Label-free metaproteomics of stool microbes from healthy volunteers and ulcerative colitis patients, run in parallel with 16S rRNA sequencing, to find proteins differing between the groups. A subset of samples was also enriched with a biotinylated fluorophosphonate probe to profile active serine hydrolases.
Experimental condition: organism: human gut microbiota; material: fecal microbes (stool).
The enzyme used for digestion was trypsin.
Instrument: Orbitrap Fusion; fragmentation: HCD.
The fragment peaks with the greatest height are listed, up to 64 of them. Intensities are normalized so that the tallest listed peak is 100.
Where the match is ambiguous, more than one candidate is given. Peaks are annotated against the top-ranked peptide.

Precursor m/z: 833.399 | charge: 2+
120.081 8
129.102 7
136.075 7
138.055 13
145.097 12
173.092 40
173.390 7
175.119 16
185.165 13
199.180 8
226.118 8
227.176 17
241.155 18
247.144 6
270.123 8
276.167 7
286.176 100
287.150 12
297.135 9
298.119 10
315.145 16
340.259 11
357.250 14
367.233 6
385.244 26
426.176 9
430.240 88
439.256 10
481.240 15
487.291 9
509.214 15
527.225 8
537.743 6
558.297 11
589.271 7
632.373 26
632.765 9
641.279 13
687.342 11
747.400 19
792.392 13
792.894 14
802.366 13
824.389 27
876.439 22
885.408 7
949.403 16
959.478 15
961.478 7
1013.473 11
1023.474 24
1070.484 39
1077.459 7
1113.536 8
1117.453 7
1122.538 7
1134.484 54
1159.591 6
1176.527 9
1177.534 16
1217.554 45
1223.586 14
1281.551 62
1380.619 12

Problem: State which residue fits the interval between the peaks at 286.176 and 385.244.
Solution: Delta = 99.068; match: valine (V) (residue mass 99.068).

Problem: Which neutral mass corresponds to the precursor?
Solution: 1664.783 Da, from (m/z − 1.00728) × 2.

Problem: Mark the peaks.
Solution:
  175.119 y1 +R
  276.167 y2 +T
  430.240 y4 +PG
  558.297 y5 +Q
  687.342 y6 +E
  802.366 y7 +D
  949.403 y8 +M[Oxidation]
  1077.459 y9 +Q
  1134.484 y10 +G
  1281.551 y11 +F
  641.279 y11^2+
  1380.619 y12 +V
  173.092 b2 +TA
  286.176 b3 +L
  385.244 b4 +V
  885.408 y8-64
  1070.484 y10-64
  1117.453 y10-17
  1217.554 y11-64
  632.765 y11-17^2+
  367.233 b4-18
  145.097 a2
  357.250 a4
  824.389 parent-18^2+
  226.118 int. QP
  247.144 int. VF
  120.081 imm. F

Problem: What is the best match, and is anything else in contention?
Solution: TALVFGQM[Oxidation]DEQPGTR (confidence 0.99)

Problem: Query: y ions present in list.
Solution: y1, y2, y4, y5, y6, y7, y8, y9, y10, y11 and y12.

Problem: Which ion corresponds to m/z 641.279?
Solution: The identity of the m/z 641.279 peak is y11^2+: the last 11 residues (FGQMDEQPGTR), charge 2+.